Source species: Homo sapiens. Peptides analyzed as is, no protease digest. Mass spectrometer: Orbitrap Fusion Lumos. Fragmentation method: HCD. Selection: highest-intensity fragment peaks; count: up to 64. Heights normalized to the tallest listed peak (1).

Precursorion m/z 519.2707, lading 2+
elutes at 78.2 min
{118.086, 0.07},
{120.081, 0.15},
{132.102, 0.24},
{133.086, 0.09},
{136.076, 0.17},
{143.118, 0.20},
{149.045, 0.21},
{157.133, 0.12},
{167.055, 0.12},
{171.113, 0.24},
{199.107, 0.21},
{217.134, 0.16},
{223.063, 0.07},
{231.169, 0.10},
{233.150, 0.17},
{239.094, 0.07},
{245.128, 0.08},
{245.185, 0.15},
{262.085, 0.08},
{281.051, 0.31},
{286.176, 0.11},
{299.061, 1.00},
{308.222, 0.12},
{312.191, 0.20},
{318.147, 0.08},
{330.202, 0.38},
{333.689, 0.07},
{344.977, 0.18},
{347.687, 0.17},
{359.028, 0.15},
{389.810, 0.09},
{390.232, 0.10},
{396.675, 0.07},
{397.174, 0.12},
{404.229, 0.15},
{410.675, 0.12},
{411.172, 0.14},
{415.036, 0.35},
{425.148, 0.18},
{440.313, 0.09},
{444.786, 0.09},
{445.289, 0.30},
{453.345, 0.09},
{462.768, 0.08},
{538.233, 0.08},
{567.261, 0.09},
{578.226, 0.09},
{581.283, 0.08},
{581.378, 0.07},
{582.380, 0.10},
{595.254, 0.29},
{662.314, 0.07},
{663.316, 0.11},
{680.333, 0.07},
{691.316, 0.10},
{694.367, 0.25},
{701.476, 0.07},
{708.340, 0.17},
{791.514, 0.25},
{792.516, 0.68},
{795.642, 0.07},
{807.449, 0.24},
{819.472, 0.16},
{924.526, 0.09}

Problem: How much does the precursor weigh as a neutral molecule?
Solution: 1036.527 Da, the result of (m/z minus 1.00728) times 2.

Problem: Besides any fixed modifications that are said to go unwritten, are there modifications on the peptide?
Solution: Yes, specifically oxidation on M3.

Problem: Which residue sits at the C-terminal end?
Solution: That is leucine or isoleucine (L/I).

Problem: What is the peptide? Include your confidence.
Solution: AVM[Oxidation]NYLPTL
Match confidence: confident

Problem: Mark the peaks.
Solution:
- y1, 132.102
- imm Y, 136.076
- a2, 143.118
- b2, 171.113
- y2, 233.150
- y3-H2O, 312.191
- b3, 318.147
- y3, 330.202
- internal-M[Oxidation]NY, 425.148
- internal-M[Oxidation]NYL, 538.233
- a5, 567.261
- b5-NH3, 578.226
- b5, 595.254
- b6-NH3, 691.316
- b6, 708.340

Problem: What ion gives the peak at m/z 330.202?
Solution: The peak at m/z 330.202 belongs to y3, i.e. the last 3 residues (PTL), charge 1+.

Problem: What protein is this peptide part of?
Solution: 5'-3' exonuclease PLD3 (PLD3, Q8IV08), residues 325 to 333.